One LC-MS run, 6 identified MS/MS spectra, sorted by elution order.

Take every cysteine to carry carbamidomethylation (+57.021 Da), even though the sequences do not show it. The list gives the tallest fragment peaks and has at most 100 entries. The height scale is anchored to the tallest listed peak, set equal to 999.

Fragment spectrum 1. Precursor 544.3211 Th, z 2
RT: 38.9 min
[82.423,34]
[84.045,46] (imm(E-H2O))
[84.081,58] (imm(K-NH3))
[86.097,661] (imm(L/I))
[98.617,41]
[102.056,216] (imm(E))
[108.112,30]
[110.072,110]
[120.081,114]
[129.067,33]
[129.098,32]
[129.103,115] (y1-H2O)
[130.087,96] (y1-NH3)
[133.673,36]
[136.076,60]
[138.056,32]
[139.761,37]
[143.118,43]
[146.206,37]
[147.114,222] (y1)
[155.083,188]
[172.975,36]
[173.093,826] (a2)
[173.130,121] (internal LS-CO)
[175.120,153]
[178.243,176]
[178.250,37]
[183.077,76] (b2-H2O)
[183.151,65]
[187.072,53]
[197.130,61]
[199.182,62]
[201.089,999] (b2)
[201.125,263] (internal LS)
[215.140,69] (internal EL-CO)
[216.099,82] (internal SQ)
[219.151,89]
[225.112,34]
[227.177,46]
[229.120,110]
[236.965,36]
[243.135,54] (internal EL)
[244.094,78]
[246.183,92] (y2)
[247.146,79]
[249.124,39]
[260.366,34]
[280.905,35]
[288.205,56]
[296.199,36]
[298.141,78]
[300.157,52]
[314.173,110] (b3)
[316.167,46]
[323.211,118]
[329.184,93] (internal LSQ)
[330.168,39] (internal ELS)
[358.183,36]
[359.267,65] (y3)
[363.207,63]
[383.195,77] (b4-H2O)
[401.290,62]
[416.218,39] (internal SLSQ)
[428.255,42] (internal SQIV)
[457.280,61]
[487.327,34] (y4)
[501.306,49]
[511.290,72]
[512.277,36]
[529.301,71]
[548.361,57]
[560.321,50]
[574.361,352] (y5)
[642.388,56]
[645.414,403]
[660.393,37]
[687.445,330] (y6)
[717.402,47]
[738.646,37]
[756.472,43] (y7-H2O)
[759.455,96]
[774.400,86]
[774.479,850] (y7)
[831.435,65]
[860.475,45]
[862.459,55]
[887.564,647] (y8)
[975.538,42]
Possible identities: {"AELSLSQIVK": "99%"}

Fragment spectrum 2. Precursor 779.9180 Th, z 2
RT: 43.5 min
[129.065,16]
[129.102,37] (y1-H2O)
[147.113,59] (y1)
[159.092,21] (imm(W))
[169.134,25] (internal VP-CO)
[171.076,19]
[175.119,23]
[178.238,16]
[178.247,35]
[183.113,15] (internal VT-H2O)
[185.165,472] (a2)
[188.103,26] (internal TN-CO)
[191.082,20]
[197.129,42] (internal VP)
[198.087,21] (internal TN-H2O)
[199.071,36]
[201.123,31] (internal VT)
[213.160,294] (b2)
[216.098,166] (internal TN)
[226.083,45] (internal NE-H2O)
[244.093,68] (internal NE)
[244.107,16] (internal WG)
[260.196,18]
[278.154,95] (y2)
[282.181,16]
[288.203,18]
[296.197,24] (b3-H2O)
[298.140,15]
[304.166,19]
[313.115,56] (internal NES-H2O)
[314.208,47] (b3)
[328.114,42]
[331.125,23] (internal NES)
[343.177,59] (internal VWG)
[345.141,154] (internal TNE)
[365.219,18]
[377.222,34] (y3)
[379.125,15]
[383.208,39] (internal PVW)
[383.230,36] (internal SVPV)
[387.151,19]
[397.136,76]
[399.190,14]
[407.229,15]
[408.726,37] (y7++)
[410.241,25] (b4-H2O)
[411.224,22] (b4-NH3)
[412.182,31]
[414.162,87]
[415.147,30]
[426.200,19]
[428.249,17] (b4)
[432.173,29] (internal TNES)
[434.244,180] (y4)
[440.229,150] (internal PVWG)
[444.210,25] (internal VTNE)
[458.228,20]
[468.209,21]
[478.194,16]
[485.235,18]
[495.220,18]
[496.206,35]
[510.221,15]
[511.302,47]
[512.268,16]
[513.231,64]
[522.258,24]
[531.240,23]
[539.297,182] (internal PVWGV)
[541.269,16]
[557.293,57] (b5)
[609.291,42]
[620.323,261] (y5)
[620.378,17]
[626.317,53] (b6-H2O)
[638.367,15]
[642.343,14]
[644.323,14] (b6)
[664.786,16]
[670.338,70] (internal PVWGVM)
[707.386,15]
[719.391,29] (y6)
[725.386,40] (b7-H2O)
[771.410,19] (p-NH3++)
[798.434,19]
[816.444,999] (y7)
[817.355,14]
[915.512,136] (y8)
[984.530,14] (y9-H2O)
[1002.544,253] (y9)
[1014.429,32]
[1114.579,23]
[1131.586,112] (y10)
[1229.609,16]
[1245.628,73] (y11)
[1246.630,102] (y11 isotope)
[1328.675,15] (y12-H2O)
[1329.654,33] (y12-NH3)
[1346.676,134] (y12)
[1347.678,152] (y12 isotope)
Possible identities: {"LVTNESVPVWGVMK": "99%"}

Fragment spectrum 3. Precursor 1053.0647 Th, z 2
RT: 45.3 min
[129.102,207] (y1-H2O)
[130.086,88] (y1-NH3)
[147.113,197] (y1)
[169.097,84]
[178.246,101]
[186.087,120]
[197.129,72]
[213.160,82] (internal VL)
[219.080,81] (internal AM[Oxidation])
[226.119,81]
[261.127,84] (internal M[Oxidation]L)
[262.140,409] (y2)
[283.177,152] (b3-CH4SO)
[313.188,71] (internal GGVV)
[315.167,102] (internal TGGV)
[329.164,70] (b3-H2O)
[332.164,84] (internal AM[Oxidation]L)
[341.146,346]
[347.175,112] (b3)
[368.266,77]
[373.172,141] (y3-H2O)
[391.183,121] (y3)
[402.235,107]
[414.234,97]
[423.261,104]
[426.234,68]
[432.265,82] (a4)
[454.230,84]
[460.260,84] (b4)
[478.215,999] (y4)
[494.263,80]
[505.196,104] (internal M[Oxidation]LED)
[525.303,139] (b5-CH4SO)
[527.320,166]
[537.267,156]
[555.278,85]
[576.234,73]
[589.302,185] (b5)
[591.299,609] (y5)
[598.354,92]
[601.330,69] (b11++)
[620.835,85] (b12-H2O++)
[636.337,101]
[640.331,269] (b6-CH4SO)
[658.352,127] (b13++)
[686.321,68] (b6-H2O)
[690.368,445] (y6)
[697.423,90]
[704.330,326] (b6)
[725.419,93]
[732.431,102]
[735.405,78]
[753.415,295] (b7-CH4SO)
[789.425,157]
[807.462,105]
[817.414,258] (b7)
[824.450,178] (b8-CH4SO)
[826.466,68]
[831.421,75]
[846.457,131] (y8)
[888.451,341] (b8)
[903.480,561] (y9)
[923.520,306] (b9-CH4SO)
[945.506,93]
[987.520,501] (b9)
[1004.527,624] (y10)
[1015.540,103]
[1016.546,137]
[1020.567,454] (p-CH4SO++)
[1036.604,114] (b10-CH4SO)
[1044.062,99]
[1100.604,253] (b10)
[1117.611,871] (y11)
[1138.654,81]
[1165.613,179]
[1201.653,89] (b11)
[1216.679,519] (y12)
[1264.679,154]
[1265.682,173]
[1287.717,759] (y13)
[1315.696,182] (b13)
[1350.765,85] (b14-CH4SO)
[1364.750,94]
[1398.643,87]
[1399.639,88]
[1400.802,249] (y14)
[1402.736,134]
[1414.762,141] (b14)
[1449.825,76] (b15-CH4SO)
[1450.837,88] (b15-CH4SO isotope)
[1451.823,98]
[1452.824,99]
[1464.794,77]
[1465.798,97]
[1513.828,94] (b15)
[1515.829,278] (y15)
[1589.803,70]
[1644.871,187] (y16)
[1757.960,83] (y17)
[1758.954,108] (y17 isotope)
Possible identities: {"KAM[Oxidation]LEDIAVLTGGVVISEDK selected as M+1": "90%"}

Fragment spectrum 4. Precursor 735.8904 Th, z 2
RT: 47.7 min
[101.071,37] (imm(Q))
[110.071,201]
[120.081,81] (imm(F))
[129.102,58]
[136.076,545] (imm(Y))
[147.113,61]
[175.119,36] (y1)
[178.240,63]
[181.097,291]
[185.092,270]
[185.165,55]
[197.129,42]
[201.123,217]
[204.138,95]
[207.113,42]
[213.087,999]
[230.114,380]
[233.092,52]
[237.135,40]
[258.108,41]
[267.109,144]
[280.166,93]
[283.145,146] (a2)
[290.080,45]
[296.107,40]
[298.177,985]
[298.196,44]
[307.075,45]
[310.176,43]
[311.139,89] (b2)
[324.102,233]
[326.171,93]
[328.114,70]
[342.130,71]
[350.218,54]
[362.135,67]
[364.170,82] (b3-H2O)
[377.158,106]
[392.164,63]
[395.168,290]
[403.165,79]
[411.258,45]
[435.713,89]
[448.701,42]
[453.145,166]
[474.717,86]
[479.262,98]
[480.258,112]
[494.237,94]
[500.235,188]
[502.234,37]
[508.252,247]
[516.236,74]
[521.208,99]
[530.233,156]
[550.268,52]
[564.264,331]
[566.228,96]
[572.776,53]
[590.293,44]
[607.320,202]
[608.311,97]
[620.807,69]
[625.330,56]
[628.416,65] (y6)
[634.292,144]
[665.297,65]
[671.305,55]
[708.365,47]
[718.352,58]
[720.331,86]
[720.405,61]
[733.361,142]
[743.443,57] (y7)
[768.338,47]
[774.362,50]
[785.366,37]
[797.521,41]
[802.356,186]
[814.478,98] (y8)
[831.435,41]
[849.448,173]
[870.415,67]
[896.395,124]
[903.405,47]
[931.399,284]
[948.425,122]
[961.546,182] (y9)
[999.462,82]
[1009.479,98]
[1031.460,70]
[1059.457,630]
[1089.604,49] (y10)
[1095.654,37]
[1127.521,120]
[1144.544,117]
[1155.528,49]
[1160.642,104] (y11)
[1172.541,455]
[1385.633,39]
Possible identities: {"FYAQFADVAVLAR": "90%"}

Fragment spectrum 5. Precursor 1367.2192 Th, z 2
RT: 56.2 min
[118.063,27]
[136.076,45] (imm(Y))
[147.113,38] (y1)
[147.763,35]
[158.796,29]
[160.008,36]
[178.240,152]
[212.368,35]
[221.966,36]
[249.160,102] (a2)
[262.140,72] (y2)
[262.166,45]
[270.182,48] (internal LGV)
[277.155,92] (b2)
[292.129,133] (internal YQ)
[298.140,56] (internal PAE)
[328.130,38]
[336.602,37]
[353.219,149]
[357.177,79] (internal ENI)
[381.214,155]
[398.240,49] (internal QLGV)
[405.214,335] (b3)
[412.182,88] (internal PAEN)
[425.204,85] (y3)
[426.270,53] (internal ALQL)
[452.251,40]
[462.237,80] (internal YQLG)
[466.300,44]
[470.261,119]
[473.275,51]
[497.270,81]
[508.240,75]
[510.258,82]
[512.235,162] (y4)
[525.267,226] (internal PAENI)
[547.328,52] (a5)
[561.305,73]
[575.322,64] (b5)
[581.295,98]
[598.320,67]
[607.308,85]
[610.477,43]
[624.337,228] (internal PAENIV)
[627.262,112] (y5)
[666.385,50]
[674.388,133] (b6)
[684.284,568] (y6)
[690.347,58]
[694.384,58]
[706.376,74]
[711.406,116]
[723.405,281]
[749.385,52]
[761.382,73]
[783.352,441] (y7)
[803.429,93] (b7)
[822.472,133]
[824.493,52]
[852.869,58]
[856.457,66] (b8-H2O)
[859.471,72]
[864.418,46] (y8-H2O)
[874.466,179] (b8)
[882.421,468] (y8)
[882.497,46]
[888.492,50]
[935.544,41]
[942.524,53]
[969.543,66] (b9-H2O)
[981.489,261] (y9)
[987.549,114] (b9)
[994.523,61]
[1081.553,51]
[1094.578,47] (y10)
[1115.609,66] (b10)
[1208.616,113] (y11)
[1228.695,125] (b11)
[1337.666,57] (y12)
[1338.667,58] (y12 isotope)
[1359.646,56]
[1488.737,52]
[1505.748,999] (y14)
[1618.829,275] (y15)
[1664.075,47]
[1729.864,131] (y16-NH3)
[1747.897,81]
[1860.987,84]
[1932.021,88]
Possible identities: {"IYQLGVEALQLPAENIVVVGDSYDK": "99%"}

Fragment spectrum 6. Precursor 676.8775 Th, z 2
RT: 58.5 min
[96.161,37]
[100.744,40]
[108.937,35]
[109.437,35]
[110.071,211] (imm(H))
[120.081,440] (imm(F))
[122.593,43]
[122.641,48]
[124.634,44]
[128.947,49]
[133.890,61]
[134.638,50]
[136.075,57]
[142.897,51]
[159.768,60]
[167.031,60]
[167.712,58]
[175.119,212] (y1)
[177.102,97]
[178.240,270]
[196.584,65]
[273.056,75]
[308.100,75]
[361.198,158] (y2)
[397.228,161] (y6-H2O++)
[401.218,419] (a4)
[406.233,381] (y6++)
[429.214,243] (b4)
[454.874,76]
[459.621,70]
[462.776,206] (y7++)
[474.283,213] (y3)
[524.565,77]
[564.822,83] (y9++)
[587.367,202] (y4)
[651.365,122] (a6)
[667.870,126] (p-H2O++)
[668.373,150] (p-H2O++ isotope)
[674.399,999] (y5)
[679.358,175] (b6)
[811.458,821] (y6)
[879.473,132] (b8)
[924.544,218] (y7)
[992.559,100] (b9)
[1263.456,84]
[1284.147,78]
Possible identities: {"[Gln->pyro-Glu]-QLGFLHSLLWR": "99%"}

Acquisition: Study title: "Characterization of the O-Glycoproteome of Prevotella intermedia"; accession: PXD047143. The material is from Prevotella intermedia ATCC 25611 = DSM 20706. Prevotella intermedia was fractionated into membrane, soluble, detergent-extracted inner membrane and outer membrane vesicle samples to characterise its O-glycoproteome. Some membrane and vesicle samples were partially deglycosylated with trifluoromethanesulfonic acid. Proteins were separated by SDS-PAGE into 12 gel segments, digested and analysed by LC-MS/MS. Recorded for this sample: strain: ATCC 25611. Proteolysis was carried out with trypsin. These are HCD spectra acquired on Orbitrap Fusion Lumos.